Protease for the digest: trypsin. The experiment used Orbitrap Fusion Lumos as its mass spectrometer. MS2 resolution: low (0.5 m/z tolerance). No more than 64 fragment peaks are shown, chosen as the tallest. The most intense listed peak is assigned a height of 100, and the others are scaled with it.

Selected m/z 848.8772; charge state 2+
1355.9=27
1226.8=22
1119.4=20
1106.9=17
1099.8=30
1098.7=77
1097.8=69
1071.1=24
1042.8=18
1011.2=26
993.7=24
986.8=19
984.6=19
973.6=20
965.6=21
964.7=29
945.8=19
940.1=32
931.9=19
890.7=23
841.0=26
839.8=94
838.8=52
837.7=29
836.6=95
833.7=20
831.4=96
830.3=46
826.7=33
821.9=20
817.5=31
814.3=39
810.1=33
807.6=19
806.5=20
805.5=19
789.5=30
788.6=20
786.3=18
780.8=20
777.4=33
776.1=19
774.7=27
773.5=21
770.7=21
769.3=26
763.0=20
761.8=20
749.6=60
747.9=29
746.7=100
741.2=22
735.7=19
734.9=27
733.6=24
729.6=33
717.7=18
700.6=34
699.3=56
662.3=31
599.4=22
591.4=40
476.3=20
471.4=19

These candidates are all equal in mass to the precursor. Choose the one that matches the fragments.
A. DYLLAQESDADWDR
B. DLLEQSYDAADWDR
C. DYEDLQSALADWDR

Choice B, DLLEQSYDAADWDR. Ion types: b and y; matched: 7 for A, 13 for B and 4 for C.

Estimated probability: 99%
Peaks accounted for:
m/z 839.8: parent-H2O^2
m/z 1098.7: y9
m/z 591.4: y4
m/z 662.3: y5
m/z 1099.8: y9 isotope
m/z 964.7: b8
m/z 1355.9: y11
m/z 733.6: y6
m/z 993.7: y8-H2O
m/z 1226.8: y10
m/z 599.4: b5
m/z 965.6: b8 isotope
m/z 476.3: y3
m/z 471.4: b4
m/z 1106.9: b10